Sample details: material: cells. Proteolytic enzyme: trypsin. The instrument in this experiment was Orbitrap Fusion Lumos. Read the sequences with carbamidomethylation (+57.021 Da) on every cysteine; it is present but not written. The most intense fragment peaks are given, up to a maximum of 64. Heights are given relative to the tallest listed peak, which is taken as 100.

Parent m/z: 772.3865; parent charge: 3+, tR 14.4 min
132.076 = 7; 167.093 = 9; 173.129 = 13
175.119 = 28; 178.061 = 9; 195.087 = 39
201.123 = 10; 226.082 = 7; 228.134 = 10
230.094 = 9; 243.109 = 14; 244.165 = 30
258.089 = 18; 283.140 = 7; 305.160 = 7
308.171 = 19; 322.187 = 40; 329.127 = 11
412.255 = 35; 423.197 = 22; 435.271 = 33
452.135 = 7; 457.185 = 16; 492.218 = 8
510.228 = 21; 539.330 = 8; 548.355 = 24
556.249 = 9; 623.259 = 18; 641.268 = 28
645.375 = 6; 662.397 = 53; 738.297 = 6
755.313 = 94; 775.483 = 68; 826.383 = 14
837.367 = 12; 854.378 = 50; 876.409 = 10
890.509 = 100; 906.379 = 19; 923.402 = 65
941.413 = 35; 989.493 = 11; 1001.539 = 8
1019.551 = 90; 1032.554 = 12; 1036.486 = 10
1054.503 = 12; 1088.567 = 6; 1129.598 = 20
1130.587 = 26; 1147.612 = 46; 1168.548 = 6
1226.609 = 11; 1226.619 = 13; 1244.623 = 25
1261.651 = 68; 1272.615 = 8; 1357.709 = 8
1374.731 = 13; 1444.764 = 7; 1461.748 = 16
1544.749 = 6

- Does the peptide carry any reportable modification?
  No, there is none to report.

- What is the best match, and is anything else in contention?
  GHLDSMNVSLNQEDLNLLFR (very strong)

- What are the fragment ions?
  a2 (167.09); int SL-CO (173.13); y1 (175.12); b2 (195.09); int SL (201.12); int LN (228.13); int NQ (243.11); y2-NH3 (305.16); b3 (308.17); y2 (322.19); b4 (423.20); y3 (435.27); b5-H2O (492.22); b5 (510.23); y4 (548.36); b6-H2O (623.26); b6 (641.27); y5-NH3 (645.38); y5 (662.40); b7 (755.31); y6 (775.48); a8 (826.38); b8 (854.38); y7 (890.51); b9-H2O (923.40); b9 (941.41); y8-H2O (1001.54); y8 (1019.55); b10-H2O (1036.49); b10 (1054.50); y9-H2O (1129.60); y9-NH3 (1130.59); y9 (1147.61); b11 (1168.55); y10-NH3 (1244.62); y10 (1261.65); y11-NH3 (1357.71); y11 (1374.73)

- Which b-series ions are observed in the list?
  b2, b3, b4, b5, b6, b7, b8, b9, b10 and b11.

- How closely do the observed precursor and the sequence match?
  The mass error is 0.0 ppm, as the calculated m/z is 772.3865.

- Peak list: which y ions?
  y1, y2, y3, y4, y5, y6, y7, y8, y9, y10 and y11.

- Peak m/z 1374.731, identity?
  mz=1374.731; ion=y11; description=the last 11 residues (LNQEDLNLLFR), charge 1+